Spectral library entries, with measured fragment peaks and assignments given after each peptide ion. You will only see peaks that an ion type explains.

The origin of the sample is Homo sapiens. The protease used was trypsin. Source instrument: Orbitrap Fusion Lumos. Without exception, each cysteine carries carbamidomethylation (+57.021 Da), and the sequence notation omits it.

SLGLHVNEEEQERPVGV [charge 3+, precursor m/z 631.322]
1384.678 : 3 y12+, 1285.602 : 7 y11+
1268.578 : 6 y11-NH3+, 1267.596 : 4 y11-H2O+
1108.526 : 10 b10+, 1042.523 : 7 y9+
979.488 : 23 b9+, 951.489 : 4 a9+
913.476 : 28 y8+, 895.470 : 5 y8-H2O+
887.940 : 16 b16++, 879.441 : 8 b16-NH3++
859.932 : 19 b15++ M+1, 859.432 : 16 b15++
850.927 : 4 b15-NH3++, 850.442 : 27 b8+
846.427 : 20 y15++, 837.916 : 14 y15-NH3++
837.419 : 9 y15-H2O++, 833.411 : 4 b8-NH3+
832.421 : 3 b8-H2O+, 810.397 : 6 b14++ M+1
809.894 : 4 b14++, 784.434 : 46 y7+
767.410 : 14 y7-NH3+, 766.413 : 5 y7-H2O+
761.372 : 24 b13++, 752.865 : 6 b13-NH3++
752.368 : 5 b13-H2O++, 721.400 : 10 b7+
674.320 : 3 b12-H2O++, 656.374 : 42 y6+
607.361 : 14 b6+, 589.343 : 3 b6-H2O+
579.361 : 4 a6+, 527.331 : 22 y5+
508.293 : 12 b5+, 480.297 : 6 a5+
414.212 : 3 internal QER, 407.240 : 9 internal GLHV
383.715 : 5 y7-H2O++, 371.233 : 11 b4+
308.173 : 20 internal GLH, 258.146 : 9 b3+
237.135 : 4 internal HV, 201.124 : 23 b2+
197.129 : 8 internal PV, 175.108 : 31 y2+
173.129 : 100 a2+, 169.135 : 6 internal PV-CO
157.098 : 4 y2-H2O+, 118.087 : 15 y1+
110.072 : 11 H immonium, 102.055 : 25 E immonium
101.071 : 7 Q immonium
Conf.: 99%